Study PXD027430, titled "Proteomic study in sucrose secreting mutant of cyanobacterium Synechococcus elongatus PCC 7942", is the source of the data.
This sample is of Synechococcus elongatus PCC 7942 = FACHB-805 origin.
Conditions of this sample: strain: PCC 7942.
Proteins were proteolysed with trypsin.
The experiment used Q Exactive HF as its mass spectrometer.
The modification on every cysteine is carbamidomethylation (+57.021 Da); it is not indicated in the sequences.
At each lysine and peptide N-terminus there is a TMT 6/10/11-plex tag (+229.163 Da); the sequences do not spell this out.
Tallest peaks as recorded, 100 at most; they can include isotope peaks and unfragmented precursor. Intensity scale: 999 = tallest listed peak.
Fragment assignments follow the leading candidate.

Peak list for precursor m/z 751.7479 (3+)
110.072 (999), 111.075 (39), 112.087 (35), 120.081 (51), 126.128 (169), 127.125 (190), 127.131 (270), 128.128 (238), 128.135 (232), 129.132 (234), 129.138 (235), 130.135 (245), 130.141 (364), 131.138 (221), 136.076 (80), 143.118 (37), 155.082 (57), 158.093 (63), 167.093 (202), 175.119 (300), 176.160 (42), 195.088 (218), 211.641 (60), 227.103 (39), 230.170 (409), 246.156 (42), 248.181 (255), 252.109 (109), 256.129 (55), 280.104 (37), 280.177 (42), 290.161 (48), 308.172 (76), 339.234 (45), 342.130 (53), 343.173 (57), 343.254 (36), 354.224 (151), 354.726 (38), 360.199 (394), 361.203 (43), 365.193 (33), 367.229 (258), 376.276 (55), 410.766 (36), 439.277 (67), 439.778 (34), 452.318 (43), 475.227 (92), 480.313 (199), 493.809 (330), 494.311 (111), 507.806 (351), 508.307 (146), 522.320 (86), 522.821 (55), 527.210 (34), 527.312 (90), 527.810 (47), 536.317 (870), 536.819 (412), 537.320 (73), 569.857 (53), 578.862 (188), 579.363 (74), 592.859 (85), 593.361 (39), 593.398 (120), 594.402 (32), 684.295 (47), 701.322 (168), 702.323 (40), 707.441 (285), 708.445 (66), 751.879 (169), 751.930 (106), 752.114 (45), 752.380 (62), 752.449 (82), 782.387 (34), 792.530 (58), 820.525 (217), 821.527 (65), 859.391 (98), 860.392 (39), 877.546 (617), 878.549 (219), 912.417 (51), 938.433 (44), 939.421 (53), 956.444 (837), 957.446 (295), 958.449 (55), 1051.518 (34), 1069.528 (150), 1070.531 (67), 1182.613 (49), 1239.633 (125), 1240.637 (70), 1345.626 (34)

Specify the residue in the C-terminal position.
Arginine [R].

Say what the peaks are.
110.072 imm H
111.075 imm H 13C
112.087 imm R-NH3
126.128 tag reporter
127.125 tag reporter
127.131 tag reporter
128.128 tag reporter
128.135 tag reporter
129.132 tag reporter
129.138 tag reporter
130.135 tag reporter
130.141 tag reporter
131.138 tag reporter
155.082 internal PG
158.093 y1-NH3
167.093 internal GH-CO
175.119 y1
195.088 internal GH
227.103 internal PE
230.170 cleaved tag
246.156 y2
252.109 internal GHG
256.129 internal PGT
308.172 internal LGH
339.234 a1
342.130 internal PED
343.173 y3-NH3
354.224 b4++
354.726 b4++ 13C
360.199 y3
361.203 y3 13C
365.193 internal LGHG
367.229 b1
410.766 b5++
439.277 b6++
439.778 b6++ 13C
452.318 a2
475.227 y4
480.313 b2
507.806 b7++
508.307 b7++ 13C
527.210 internal PEDNA
527.312 b8-H2O++
527.810 b8-H2O++ 13C
536.317 b8++
536.819 b8++ 13C
537.320 b8++ 13C2
592.859 b9++
593.361 b9++ 13C
593.398 b3
594.402 b3 13C
684.295 y6-NH3
701.322 y6
702.323 y6 13C
707.441 b4
708.445 b4 13C
792.530 a5
820.525 b5
821.527 b5 13C
859.391 y8
860.392 y8 13C
877.546 b6
878.549 b6 13C
938.433 y9-H2O
939.421 y9-NH3
956.444 y9
957.446 y9 13C
958.449 y9 13C2
1051.518 y10-H2O
1069.528 y10
1070.531 y10 13C
1182.613 y11
1239.633 y12
1240.637 y12 13C

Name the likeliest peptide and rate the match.
HILNLGHGILPGTPEDNAR (firm)

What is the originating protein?
Uroporphyrinogen decarboxylase (hemE, P16891), residues 319 to 337.

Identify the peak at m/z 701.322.
m/z 701.322 is labelled y6, which refers to the last 6 residues (PEDNAR), charge 1+.

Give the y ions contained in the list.
y1, y2, y3, y4, y6, y8, y9, y10, y11 and y12.

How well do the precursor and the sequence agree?
Since the calculated m/z is 751.7482, the error works out to -0.4 ppm.